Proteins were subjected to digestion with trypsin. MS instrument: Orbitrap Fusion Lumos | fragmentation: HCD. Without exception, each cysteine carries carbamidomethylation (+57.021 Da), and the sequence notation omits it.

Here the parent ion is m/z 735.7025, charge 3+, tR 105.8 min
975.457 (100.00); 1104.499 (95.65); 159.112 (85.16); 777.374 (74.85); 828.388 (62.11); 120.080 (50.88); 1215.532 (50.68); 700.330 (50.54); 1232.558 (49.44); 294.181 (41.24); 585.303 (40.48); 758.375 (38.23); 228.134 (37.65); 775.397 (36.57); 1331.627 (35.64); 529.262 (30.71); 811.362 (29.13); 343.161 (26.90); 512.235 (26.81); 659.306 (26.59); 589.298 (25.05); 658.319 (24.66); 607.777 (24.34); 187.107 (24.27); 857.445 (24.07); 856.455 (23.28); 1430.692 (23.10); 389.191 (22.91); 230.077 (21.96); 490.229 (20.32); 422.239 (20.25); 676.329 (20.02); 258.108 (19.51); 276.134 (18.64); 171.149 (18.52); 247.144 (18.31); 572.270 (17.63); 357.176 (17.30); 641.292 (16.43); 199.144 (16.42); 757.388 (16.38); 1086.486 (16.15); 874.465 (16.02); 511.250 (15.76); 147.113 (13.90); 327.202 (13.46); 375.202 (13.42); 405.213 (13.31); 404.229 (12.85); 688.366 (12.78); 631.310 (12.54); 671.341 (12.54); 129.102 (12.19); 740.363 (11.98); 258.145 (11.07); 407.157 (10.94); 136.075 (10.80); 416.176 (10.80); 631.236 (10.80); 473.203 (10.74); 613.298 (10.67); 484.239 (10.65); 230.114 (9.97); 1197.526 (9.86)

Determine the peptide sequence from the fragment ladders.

In neutral form, the 3+ precursor at m/z 735.7025 has a mass of 2204.086 Da.

y fragments, read from the C-terminus, starting with one water and one proton (19.018):
y1 147.113: +128.095 = K
y2 294.181: +147.068 = F
y3 422.239: +128.058 = Q
y4 585.303: +163.064 = Y
y5 700.330: +115.027 = D
y6 828.388: +128.058 = Q
y7 975.457: +147.069 = F
y8 1104.499: +129.042 = E
y9 1232.558: +128.059 = Q
y10 1331.627: +99.069 = V
y11 1430.692: +99.065 = V
Final y -> MH+: 774.40 = an unresolved gap

Take a proton (1.007) as the start and read the b series from the N-terminus:
b2 187.107: +186.100 = a gap (could be S + V, in either order)
b4 416.176: +229.069 = a gap (could be D + N, in either order)
b5 529.262: +113.086 = L/I
b6 676.329: +147.067 = F
b7 775.397: +99.068 = V
b8 874.465: +99.068 = V

These steps get as far as <gap 186.100><gap 229.069>LFVVVQEFQDYQFK, leaving the gaps open. L is written for L/I.

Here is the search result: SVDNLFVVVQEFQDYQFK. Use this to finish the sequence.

The gap of 186.100 is SV, calculated 186.100.
The gap of 229.069 is DN, calculated 229.070.
Calculated mass 2204.079 Da; observed 2204.086 Da.

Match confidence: 0.99
Fragment matches: [(147.113, "y1+"), (294.181, "y2+"), (422.239, "y3+"), (585.303, "y4+"), (700.330, "y5+"), (828.388, "y6+"), (975.457, "y7+"), (1104.499, "y8+"), (1232.558, "y9+"), (1331.627, "y10+"), (1430.692, "y11+"), (187.107, "b2+"), (416.176, "b4+"), (529.262, "b5+"), (676.329, "b6+"), (775.397, "b7+"), (874.465, "b8+"), (129.102, "y1-H2O+"), (404.229, "y3-H2O+"), (405.213, "y3-NH3+"), (811.362, "y6-NH3+"), (1086.486, "y8-H2O+"), (1215.532, "y9-NH3+"), (607.777, "y9-H2O++"), (511.250, "b5-H2O+"), (512.235, "b5-NH3+"), (658.319, "b6-H2O+"), (659.306, "b6-NH3+"), (757.388, "b7-H2O+"), (758.375, "b7-NH3+"), (856.455, "b8-H2O+"), (857.445, "b8-NH3+"), (159.112, "a2+"), (171.149, "internal VV-CO"), (199.144, "internal VV"), (228.134, "internal NL"), (230.077, "internal DN"), (230.114, "internal QE-CO"), (247.144, "internal FV"), (258.108, "internal QE"), (276.134, "internal FQ"), (327.202, "internal VVQ"), (343.161, "internal DNL"), (357.176, "internal VQE"), (375.202, "internal NLF"), (407.157, "internal QDY"), (490.229, "internal DNLF"), (120.080, "imm F"), (136.075, "imm Y")]